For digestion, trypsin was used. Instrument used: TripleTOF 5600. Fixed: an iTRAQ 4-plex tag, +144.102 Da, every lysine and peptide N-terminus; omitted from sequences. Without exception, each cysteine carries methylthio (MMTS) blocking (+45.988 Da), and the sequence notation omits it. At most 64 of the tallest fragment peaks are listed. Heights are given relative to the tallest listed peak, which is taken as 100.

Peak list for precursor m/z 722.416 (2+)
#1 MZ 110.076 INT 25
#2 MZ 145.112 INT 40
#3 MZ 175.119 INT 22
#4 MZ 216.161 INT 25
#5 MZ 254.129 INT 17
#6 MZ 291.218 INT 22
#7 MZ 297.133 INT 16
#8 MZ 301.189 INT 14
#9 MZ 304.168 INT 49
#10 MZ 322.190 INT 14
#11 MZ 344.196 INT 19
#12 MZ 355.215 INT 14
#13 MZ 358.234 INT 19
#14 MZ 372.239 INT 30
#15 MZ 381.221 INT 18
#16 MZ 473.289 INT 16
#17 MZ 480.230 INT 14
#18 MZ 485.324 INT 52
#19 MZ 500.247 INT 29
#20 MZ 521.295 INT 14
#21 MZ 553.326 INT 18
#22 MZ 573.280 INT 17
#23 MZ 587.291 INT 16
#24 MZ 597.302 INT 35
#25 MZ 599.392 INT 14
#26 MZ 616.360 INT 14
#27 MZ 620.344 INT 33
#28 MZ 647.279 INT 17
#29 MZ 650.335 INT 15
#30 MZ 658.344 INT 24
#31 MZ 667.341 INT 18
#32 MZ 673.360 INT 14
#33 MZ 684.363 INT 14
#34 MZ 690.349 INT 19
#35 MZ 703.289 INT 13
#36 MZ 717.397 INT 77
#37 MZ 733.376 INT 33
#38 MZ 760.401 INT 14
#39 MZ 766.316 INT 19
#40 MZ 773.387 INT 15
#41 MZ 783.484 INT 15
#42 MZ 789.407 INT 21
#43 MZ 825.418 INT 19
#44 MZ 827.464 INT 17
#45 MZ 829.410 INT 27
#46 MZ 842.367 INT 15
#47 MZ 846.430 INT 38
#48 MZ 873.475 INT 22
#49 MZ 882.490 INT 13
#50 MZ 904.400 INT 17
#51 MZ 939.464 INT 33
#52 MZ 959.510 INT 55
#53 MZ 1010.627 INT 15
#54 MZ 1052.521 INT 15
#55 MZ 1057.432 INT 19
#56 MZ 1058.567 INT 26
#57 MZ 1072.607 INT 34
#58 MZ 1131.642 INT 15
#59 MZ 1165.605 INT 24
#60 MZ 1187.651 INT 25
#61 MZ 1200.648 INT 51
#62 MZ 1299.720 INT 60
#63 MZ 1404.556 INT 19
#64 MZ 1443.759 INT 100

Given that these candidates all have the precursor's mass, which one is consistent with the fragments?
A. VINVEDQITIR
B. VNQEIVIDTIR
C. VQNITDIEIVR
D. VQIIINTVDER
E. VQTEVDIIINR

VQIIINTVDER, choice D. b and y ions matched: 2 for A, 3 for B, 4 for C, 8 for D and 5 for E.

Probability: 0.99
Peak labels:
959.510	y8
485.324	b3
1200.648	y10
304.168	y2
846.430	y7
1072.607	y9
372.239	b2
500.247	y4-H2O
829.410	y7-NH3
175.119	y1
355.215	b2-NH3